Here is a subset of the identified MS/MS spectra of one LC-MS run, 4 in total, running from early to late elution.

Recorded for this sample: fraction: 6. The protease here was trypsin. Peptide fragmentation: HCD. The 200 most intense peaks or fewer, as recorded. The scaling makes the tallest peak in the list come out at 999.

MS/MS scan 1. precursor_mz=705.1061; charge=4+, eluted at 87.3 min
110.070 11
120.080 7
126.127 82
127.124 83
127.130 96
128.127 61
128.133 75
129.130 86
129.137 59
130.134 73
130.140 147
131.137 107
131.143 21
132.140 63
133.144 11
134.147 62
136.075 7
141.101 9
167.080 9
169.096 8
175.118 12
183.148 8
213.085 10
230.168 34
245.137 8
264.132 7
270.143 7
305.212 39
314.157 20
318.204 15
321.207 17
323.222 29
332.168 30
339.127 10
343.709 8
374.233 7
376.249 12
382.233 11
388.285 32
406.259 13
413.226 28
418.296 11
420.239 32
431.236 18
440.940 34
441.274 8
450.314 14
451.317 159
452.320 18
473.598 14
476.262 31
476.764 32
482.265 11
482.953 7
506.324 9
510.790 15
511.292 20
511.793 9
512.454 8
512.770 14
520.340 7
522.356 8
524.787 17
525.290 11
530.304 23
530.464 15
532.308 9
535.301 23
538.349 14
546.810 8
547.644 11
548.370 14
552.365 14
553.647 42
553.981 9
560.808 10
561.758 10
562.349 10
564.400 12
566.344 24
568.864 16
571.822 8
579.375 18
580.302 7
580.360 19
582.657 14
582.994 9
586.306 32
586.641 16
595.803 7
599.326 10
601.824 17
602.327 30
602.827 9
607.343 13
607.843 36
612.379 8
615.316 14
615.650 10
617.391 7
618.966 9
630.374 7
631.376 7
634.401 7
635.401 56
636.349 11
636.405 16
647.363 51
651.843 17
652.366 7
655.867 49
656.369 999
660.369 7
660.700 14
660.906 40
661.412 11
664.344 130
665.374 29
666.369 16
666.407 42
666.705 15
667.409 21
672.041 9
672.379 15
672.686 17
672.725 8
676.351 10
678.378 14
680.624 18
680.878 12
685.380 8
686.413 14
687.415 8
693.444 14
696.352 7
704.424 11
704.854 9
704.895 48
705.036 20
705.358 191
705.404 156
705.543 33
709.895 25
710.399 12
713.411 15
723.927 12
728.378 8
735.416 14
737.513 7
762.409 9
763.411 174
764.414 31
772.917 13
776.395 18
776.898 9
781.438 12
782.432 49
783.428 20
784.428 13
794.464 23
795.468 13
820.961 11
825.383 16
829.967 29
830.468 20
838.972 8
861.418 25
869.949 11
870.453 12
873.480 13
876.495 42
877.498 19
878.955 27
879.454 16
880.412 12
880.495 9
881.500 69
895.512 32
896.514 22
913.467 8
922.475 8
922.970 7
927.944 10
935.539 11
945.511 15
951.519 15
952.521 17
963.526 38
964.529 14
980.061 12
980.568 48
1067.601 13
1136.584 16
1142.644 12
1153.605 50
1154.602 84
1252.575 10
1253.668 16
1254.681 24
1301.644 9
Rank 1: [TMTpro]-TEEVLSPDGS[Phospho]PSK[TMTpro]S[Phospho]PSK[TMTpro]
Estimated confidence: 0.95
Other candidates: none found
Peaks accounted for:
ion	m/z
b(4)	763.41
y(1)	451.32
tag reporter	130.14
b(3)	664.34
tag reporter	131.14
tag reporter	127.13
tag reporter	129.13
tag reporter	127.12
tag reporter	126.13
tag reporter	128.13
tag reporter	130.13
tag reporter	132.14
tag reporter	134.15
tag reporter	128.13
tag reporter	129.14
y(3)	635.40
b(5)	876.50
y(7)-H3PO4++	660.91
whole tag	305.21
b(6)	963.53
b(4) iso1	764.41
y(11)-H3PO4++	878.96
y(7)++	709.90
b(2)	535.30
tag reporter	131.14
b(5) iso1	877.50
y(1) iso1	452.32
y(11)-H3PO4++ iso1	879.45
y(5)-H3PO4++	568.86
y(3) iso1	636.41
y(3)++	318.20
b(6)-H2O	945.51
y(7)+++	473.60
a(4)	735.42
b(6) iso1	964.53
y(2)	538.35
y(9)-H3PO4++	772.92
b(1)	406.26
y(7)++ iso1	710.40
y(7)-H3PO4++ iso1	661.41
a(3)	636.35
tag reporter	133.14
y(11)++	927.94
y(11)+++	618.97
b(10)-H3PO4	1301.64
y(12)-H3PO4++	922.48
y(6)-H3PO4++	612.38
y(6)-H2O++	652.37
y(3)-H2O	617.39
y(12)-H3PO4++ iso1	922.97
y(2)-H2O	520.34

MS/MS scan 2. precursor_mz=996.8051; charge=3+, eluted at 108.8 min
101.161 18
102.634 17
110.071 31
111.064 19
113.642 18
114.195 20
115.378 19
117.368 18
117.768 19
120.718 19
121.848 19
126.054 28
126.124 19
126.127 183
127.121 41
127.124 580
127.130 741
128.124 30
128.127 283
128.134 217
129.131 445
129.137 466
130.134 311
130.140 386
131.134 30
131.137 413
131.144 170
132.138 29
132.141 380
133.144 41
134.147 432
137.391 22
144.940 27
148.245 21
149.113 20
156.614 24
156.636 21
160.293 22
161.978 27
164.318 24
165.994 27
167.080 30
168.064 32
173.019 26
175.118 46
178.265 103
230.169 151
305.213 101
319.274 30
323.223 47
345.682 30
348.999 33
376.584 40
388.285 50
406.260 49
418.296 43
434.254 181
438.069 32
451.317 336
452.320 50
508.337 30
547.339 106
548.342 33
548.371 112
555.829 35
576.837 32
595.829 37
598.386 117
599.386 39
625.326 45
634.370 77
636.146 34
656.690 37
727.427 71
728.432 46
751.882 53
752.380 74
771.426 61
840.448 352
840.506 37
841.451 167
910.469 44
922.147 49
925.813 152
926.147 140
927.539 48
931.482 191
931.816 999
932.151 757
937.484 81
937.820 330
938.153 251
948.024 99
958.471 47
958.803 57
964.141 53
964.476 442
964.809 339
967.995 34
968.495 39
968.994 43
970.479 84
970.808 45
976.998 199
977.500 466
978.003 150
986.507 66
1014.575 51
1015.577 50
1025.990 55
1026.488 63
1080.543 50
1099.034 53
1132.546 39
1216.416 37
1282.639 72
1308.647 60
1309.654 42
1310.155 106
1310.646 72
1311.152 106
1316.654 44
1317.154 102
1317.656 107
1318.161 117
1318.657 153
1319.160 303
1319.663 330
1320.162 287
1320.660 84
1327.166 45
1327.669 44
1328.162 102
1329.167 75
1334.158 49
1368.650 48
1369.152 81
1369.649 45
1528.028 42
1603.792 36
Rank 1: [TMTpro]-ELSHS[Phospho]PPRENS[Phospho]FESSLEFK[TMTpro]
Estimated confidence: 0.95
Other candidates: none found
Peaks accounted for:
ion	m/z
tag reporter	127.13
tag reporter	127.12
tag reporter	129.14
tag reporter	129.13
tag reporter	134.15
tag reporter	131.14
tag reporter	130.14
tag reporter	132.14
b(5)-H3PO4	840.45
y(1)	451.32
tag reporter	130.13
tag reporter	128.13
tag reporter	128.13
y(14)-H3PO4++	977.00
tag reporter	126.13
b(1)	434.25
tag reporter	131.14
b(5)-H3PO4 iso1	841.45
y(2)	598.39
b(2)	547.34
whole tag	305.21
b(3)	634.37
y(3)	727.43
y(14)++ iso1	1026.49
b(4)	771.43
y(14)++	1025.99
prec-H3PO4+++	964.14
y(6)	1014.58
y(6) iso1	1015.58
y(1) iso1	452.32
a(1)	406.26
y(5)	927.54
y(3) iso1	728.43
tag reporter	133.14
tag reporter	127.12
y(2) iso1	599.39
b(8)-H3PO4++	595.83
y(4)	840.51
b(2) iso1	548.34
immonium H	110.07
tag reporter	131.13
tag reporter	128.12
tag reporter	132.14
tag reporter	126.12

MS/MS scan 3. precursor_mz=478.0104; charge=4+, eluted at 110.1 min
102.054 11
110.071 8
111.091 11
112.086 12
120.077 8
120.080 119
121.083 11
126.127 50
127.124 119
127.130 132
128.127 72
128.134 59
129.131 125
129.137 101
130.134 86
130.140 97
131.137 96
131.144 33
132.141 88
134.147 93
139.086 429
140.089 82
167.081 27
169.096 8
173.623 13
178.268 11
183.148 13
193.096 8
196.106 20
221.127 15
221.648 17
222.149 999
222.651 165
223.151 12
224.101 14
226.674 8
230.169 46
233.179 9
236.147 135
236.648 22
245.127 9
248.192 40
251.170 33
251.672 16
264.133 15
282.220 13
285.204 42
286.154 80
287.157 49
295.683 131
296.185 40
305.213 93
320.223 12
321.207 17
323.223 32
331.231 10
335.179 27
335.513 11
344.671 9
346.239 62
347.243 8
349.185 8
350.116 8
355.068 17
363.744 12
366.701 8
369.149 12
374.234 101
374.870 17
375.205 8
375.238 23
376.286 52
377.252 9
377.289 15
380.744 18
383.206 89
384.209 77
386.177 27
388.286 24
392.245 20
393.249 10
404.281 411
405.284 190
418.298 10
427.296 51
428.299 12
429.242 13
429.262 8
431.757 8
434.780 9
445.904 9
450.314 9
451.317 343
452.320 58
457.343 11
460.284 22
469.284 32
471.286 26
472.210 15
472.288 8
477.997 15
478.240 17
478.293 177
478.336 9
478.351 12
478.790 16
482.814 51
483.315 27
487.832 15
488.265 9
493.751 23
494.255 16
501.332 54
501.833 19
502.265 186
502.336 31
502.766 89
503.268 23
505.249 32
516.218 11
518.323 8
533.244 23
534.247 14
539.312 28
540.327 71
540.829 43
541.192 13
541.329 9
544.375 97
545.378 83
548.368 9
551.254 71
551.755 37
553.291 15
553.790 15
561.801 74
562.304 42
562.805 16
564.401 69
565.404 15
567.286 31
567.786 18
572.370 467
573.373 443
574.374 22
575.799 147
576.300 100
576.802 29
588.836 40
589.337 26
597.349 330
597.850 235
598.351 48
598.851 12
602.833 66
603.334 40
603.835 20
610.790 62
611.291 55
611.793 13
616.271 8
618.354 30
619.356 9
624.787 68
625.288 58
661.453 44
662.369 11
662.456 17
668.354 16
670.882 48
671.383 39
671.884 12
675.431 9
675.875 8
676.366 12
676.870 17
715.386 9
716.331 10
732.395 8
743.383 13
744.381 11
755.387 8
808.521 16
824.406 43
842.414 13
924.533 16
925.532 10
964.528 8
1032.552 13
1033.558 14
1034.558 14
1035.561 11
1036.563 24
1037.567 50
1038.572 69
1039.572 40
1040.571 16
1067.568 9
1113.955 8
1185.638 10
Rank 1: [TMTpro]-S[Phospho]PFNDRFPLK[TMTpro]
Estimated confidence: 0.98
Other candidates: none found
Peaks accounted for:
ion	m/z
y(1)	451.32
y(7)++	597.35
y(7)++ iso1	597.85
b(6)-H3PO4++	502.27
b(7)-H3PO4++	575.80
tag reporter	127.13
tag reporter	129.13
immonium F	120.08
tag reporter	127.12
tag reporter	129.14
b(7)-H3PO4++ iso1	576.30
tag reporter	130.14
tag reporter	131.14
tag reporter	134.15
whole tag	305.21
b(6)-H3PO4++ iso1	502.77
tag reporter	132.14
tag reporter	130.13
tag reporter	128.13
b(6)++	551.25
y(6)++	540.33
y(2)	564.40
b(7)++	624.79
tag reporter	128.13
y(1) iso1	452.32
b(7)++ iso1	625.29
y(5)++	482.81
tag reporter	126.13
y(8)++	670.88
y(7)++ iso2	598.35
y(3)	661.45
y(6)++ iso1	540.83
y(7)-NH3++	588.84
y(8)++ iso1	671.38
b(6)++ iso1	551.76
tag reporter	131.14
b(3)-H3PO4	618.35
b(7)-H3PO4++ iso2	576.80
int(NDR)	386.18
y(5)++ iso1	483.32
b(2)-H3PO4	471.29
y(7)-NH3++ iso1	589.34
int(FNDR)	533.24
b(6)-H3PO4++ iso2	503.27
y(3) iso1	662.46
y(4)	808.52
b(1)	472.21
y(2) iso1	565.40
int(FNDR) iso1	534.25
y(8)++ iso2	671.88
immonium R-NH3	112.09
y(7)++ iso3	598.85
immonium F iso1	121.08
y(8)-NH3++	662.37
y(3)++	331.23
b(3)	716.33
y(6)++ iso2	541.33
b(3)-H3PO4 iso1	619.36
b(2)-H3PO4 iso1	472.29
b(4)-H3PO4	732.40
b(7)-NH3++	616.27

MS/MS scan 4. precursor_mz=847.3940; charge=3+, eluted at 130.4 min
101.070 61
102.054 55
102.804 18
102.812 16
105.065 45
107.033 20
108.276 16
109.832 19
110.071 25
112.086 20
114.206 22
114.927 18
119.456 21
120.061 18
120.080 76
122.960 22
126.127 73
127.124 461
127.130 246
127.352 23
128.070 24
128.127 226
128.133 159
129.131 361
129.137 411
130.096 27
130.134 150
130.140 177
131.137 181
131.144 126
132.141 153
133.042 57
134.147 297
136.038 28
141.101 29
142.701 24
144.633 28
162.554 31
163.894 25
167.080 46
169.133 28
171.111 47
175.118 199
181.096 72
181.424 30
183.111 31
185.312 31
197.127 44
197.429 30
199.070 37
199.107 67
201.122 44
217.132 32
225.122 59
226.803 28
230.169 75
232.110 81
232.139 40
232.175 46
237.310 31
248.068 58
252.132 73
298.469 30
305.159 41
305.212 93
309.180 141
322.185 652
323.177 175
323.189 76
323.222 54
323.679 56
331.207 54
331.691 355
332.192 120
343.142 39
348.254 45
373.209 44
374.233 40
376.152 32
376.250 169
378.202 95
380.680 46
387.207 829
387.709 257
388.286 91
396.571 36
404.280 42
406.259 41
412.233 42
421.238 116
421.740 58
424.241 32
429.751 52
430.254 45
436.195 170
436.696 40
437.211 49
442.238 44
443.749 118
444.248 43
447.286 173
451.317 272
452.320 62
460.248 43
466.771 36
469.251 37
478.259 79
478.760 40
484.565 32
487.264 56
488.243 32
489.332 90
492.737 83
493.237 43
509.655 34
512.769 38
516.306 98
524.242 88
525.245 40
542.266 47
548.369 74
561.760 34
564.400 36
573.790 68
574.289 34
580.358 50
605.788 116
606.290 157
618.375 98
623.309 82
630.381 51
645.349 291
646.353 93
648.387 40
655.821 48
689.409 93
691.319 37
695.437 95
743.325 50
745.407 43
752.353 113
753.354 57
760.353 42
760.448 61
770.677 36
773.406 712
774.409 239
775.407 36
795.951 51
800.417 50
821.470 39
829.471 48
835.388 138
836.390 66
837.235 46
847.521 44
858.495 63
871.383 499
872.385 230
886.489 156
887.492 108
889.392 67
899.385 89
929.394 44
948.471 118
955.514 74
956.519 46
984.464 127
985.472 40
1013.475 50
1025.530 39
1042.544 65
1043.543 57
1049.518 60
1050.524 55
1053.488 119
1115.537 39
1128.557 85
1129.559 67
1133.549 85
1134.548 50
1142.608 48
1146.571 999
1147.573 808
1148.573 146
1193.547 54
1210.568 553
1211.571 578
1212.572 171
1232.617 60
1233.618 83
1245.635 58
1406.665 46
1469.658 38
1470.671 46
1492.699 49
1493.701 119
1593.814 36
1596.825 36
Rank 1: [TMTpro]-AAS[Phospho]EQISC[Carbamidomethyl]VPTLM[Oxidation]EVSDFR
Estimated confidence: 0.99
Other candidates: none found
Peaks accounted for:
ion	m/z
y(10)-CH4SO	1146.57
y(10)-CH4SO iso1	1147.57
b(5)-H3PO4	773.41
y(2)	322.19
y(10) iso1	1211.57
y(10)	1210.57
b(5)	871.38
tag reporter	127.12
tag reporter	129.14
tag reporter	129.13
tag reporter	134.15
b(4)-H3PO4	645.35
tag reporter	127.13
b(5)-H3PO4 iso1	774.41
b(5) iso1	872.39
tag reporter	128.13
y(1)	175.12
tag reporter	131.14
tag reporter	130.14
b(2)	447.29
y(10) iso2	1212.57
b(1)	376.25
tag reporter	128.13
y(5)-NH3	606.29
b(6)-H3PO4	886.49
tag reporter	132.14
tag reporter	130.13
y(10)-CH4SO iso2	1148.57
y(14)++	835.39
b(6)	984.46
tag reporter	131.14
b(7)-H2O	1053.49
y(8)-CH4SO	948.47
y(10)++	605.79
y(6)	752.35
b(6)-H3PO4 iso1	887.49
b(3)-H3PO4	516.31
whole tag	305.21
b(4)-H3PO4 iso1	646.35
y(7)	899.39
y(4)	524.24
b(8)-H3PO4	1133.55
b(9)-H3PO4 iso1	1233.62
y(5)	623.31
y(2) iso1	323.19
immonium F	120.08
tag reporter	126.13
y(10)-CH4SO++	573.79
immonium Q	101.07
y(9)-CH4SO	1049.52
b(9)-H3PO4	1232.62
y(11)-CH4SO	1245.64
immonium C(cam)	133.04
y(6) iso1	753.35
immonium E	102.05
y(9)-CH4SO iso1	1050.52
y(10)-NH3	1193.55
b(8)-H3PO4 iso1	1134.55
b(4)	743.33
y(3)	437.21
y(13)-CH4SO	1492.70
y(12) iso1	1470.67
a(1)	348.25
y(2)-NH3	305.16
y(4) iso1	525.25
b(6) iso1	985.47
y(12)	1469.66
b(5)-H3PO4 iso2	775.41
y(10)-CH4SO++ iso1	574.29
int(M[Oxidation]EV)	376.15
immonium R-NH3	112.09